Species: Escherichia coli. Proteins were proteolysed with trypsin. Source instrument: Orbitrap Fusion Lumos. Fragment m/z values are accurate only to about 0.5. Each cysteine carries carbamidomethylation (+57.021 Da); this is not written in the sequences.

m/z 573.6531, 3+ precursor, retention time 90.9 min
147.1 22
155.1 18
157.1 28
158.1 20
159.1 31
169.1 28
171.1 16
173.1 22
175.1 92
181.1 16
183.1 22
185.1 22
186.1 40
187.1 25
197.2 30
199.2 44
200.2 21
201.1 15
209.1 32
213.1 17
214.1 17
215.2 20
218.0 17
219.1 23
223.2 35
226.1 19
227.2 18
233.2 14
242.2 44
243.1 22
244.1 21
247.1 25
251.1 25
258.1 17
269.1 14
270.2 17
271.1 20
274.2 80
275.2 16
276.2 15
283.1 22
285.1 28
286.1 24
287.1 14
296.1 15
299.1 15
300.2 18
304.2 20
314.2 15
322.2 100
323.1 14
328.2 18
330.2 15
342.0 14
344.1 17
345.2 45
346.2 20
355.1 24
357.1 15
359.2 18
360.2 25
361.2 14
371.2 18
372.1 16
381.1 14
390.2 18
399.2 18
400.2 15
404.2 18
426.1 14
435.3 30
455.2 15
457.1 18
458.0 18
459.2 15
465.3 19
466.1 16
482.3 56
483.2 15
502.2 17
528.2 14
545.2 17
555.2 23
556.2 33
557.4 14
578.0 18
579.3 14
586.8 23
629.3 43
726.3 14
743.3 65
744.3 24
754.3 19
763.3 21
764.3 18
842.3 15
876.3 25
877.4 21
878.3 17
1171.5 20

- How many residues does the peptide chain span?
  Its length is 16 residues.

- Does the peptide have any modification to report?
  No modifications to list.

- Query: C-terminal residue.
  The residue is arginine (R).

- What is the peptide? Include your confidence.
  LAHILSGANVNFHGLR (0.99)

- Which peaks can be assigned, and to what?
  322.2 = b3 | 175.1 = y1 | 743.3 = y6 | 482.3 = y4 | 345.2 = y3 | 629.3 = y5 | 435.3 = b4 | 157.1 = a2 or y1-H2O | 744.3 = y6 13C | 185.1 = b2 | 763.3 = b8 | 304.2 = b3-H2O | 271.1 = y2-NH3 | 465.3 = y4-NH3 | 270.2 = y2-H2O | 483.2 = y4 13C

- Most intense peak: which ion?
  Ion b3 is the peak at m/z 322.2: the first 3 residues (LAH), charge 1+.

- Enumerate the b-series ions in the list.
  b2, b3, b4 and b8.

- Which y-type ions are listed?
  y1, y3, y4, y5 and y6.